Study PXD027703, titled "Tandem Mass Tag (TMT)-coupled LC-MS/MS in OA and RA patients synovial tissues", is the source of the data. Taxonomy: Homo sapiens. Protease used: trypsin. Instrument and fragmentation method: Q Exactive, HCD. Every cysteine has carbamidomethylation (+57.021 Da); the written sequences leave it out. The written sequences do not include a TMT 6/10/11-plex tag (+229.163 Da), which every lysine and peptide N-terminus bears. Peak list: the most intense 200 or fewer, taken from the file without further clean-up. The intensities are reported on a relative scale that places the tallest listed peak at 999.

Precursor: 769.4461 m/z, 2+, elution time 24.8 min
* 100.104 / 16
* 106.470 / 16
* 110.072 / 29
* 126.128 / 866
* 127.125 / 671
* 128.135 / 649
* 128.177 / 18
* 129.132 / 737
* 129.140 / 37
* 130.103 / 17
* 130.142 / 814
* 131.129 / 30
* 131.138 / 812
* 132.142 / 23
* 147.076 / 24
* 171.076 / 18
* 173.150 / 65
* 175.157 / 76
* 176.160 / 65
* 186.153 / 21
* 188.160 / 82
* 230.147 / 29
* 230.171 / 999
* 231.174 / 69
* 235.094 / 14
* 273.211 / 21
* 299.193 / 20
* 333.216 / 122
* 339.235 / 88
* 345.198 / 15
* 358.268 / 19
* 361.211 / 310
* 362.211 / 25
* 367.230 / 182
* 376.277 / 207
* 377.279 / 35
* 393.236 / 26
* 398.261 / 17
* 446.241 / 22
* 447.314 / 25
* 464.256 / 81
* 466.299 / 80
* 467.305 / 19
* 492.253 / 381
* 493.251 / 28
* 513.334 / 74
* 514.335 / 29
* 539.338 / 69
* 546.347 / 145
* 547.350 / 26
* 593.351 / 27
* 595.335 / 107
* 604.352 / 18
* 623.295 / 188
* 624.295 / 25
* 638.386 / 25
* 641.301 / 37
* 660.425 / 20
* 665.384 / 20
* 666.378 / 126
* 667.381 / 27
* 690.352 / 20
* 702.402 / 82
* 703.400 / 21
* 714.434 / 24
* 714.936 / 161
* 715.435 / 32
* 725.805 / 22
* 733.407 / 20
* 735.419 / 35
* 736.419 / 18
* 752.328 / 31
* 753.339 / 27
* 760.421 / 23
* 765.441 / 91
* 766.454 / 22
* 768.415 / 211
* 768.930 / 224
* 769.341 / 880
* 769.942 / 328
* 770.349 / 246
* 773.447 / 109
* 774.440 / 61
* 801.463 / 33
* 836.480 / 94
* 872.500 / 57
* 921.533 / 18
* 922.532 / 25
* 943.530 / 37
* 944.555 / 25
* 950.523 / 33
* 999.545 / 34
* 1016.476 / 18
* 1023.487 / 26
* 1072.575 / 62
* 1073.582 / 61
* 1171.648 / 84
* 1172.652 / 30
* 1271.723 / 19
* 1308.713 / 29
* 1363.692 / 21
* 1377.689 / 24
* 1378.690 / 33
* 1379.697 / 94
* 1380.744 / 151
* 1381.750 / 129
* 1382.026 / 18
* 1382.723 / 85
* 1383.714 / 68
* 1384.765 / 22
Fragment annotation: y1 +K (376.277) | y2 +Y (539.338) | y3 +Y (702.402) | y4 +A (773.447) | y5 +V (872.500) | y6 +A (943.530) | y7 +E (1072.575) | y8 +V (1171.648) | b1 +H (367.230) | b2 +V (466.299) | b3 +E (595.335) | b4 +A (666.378) | b5 +V (765.441) | b6 +A (836.480) | b7 +Y (999.545) | y1-H2O (358.268) | a1 (339.235) | imm H (110.072) | intact tag (230.171) | tag reporter (126.128) | tag reporter (127.125) | tag reporter (128.135) | tag reporter (129.132) | tag reporter (129.140) | tag reporter (130.142) | tag reporter (131.138) | tag reporter M+1 (132.142) | intact tag M+1 (231.174) | y1 M+1 (377.279) | b2 M+1 (467.305) | b4 M+1 (667.381) | y3 M+1 (703.400) | y7 M+1 (1073.582) | y8 M+1 (1172.652)
Sequence: HVEAVAYYK, high
Modified residues: only the fixed ones
Precursor mass error: +4.6 ppm
Matched intensity: 58%
Bond coverage: 8 of 8
Protein match: Small glutamine-rich tetratricopeptide repeat-containing protein alpha (SGTA, O43765)
Residues: 175-183
Taxon: Homo sapiens
Stretches of unproven order: none